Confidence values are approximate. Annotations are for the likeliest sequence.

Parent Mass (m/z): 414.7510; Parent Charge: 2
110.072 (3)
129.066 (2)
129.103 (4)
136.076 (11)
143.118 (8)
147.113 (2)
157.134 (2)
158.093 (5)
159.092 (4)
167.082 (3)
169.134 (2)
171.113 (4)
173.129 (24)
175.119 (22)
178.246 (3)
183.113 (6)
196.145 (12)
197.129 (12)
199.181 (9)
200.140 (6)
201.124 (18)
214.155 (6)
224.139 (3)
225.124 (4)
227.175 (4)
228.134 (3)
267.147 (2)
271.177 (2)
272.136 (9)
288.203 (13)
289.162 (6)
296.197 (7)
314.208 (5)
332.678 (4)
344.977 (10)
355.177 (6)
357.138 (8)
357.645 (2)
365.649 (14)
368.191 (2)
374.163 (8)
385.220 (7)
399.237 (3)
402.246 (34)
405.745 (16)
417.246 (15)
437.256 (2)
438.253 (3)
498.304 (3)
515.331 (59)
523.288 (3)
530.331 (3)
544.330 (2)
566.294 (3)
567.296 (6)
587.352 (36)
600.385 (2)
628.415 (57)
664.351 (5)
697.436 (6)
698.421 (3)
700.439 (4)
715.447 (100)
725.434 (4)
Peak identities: y5 (587.352); y1 (175.119); precursor-H2O++ (405.745); y3 (417.246); y2 (288.203); a2 (214.155); y1-NH3 (158.093); y6 (700.439); b2-NH3 (225.124); y4 (530.331); b2-H2O (224.139); b5-H2O (523.288); y3-H2O (399.237); a3 (271.177)
Proposed peptide: QLGLELR
Probability correct: 99%
Modified residues: none
Molecular formula: C36H65N11O11
Theoretical neutral mass: 827.4865 Da
Mass error: +1.1 ppm
Intensity explained: 21%
Cleavages seen: 6 of 6
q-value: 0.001

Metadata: Sample origin: Moorella thermoacetica ATCC 39073. The sample: strain: ATCC 39073. Enzyme used for proteolysis: trypsin. MS instrument: Orbitrap Fusion Lumos | fragmentation: HCD.